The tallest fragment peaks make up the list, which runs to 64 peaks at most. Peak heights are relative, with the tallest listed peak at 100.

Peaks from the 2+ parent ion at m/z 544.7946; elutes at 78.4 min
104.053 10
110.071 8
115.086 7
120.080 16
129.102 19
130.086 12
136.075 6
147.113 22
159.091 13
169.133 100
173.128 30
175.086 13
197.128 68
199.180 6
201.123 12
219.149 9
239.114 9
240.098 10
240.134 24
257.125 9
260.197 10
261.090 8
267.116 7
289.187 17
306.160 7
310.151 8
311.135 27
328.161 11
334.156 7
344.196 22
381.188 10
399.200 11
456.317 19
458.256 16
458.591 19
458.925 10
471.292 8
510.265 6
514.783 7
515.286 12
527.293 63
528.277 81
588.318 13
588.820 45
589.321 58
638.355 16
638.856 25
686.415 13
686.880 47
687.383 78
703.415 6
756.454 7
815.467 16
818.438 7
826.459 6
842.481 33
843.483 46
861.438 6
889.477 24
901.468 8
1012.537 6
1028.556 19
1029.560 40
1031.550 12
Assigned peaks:
| m/z | ion |
|---|---|
| 147.113 | y1+ |
| 260.197 | y2+ |
| 456.317 | y4+ |
| 815.467 | y7+ |
| 129.102 | y1-H2O+ |
| 130.086 | y1-NH3+ |
| 115.086 | a2+ |
| 104.053 | imm M |
Possible sequences:
1. AAMEMVPVLK 0.90
Molecular formula: C48H85N11O13S2 | Calculated monoisotopic mass: 1087.5770 Da | Mass error: -2.1 ppm | Matched intensity: 9% | Bonds covered: 4 of 9 | Species: Homo sapiens | Residues whose order the peaks leave open: A1-M3, E4-V6, P7-V8

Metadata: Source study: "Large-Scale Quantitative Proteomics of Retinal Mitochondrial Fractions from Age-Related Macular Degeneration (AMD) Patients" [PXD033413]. Sample from Homo sapiens. Sample conditions: material: retinal pigment epithelium, organelle-enriched fraction; clinical group: early AMD (Minnesota Grading System stage 2). Proteolysis: trypsin. Data acquired on Orbitrap Fusion Lumos.